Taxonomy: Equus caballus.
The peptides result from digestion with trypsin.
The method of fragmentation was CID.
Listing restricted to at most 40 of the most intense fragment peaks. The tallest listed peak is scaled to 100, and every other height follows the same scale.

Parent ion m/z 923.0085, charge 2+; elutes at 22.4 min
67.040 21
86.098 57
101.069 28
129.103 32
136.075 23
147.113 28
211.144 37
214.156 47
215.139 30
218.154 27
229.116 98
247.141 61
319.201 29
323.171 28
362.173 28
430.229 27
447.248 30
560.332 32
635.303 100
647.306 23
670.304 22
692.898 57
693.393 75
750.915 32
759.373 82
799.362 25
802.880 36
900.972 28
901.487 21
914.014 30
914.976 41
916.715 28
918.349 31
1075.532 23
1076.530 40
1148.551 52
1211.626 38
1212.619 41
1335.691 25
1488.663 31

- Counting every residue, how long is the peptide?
  The peptide is 16 residues long.

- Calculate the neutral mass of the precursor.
  Taking the proton mass 1.00728 off the m/z and then multiplying by 2 gives 1844.002 Da.

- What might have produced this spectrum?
  VFVDIRDTEPLIQTAK - high

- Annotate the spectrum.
  693.39 y12++ isotope, 247.14 b2, 692.90 y12++, 86.10 imm L/I, 129.10 y1-H2O, 560.33 y5, 914.01 prec-H2O++, 447.25 y4, 319.20 y3, 101.07 imm Q, 147.11 y1, 218.15 y2, 430.23 y4-NH3, 1075.53 b9

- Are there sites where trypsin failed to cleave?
  1 left uncut: after R6.